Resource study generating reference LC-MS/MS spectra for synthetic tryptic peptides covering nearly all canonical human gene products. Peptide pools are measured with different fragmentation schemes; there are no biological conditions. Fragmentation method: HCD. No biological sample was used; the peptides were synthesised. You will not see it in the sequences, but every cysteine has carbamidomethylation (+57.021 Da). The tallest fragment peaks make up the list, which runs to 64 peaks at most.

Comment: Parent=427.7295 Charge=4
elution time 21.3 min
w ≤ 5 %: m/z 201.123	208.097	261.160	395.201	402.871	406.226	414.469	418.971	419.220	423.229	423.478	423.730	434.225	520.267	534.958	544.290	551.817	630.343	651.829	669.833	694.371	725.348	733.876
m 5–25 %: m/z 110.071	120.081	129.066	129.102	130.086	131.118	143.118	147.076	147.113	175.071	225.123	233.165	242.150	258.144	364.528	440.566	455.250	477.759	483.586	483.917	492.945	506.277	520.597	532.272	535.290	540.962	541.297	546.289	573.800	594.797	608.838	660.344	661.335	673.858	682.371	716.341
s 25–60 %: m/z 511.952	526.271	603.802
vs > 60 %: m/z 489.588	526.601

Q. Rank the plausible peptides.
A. SSGLFNHRGIHNIQK
Confidence: 0.99

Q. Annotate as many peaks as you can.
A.
y13^3: 511.952
b10-H2O^2: 526.271
y14^3 iso1: 541.297
y1-H2O: 129.102
imm F: 120.081
y14^3: 540.962
int. LF-CO: 233.165
y11^2: 682.371
a2: 147.076
int. IQ: 242.150
y11^3: 455.250
y1: 147.113
y1-NH3: 130.086
y10^2: 608.838
b2: 175.071
y11-NH3^2: 673.858
y12^3: 492.945
y2-NH3: 258.144
imm H: 110.071
precursor-NH3^4 iso1: 423.730
precursor-NH3^4: 423.478
precursor-H2O^4: 423.229
y9^2: 551.817
b12-H2O^2: 651.829
b11^3: 402.871
int. LF: 261.160
y10^3: 406.226

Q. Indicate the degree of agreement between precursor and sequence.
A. Calculation gives m/z 427.7314, hence an error of -4.4 ppm.

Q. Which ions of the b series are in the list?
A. b2 and b11.

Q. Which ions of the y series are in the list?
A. y1, y9, y10, y11, y12, y13 and y14.

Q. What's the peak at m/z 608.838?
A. The peak at m/z 608.838 comes from y10^2, that is, the last 10 residues (NHRGIHNIQK), charge 2+.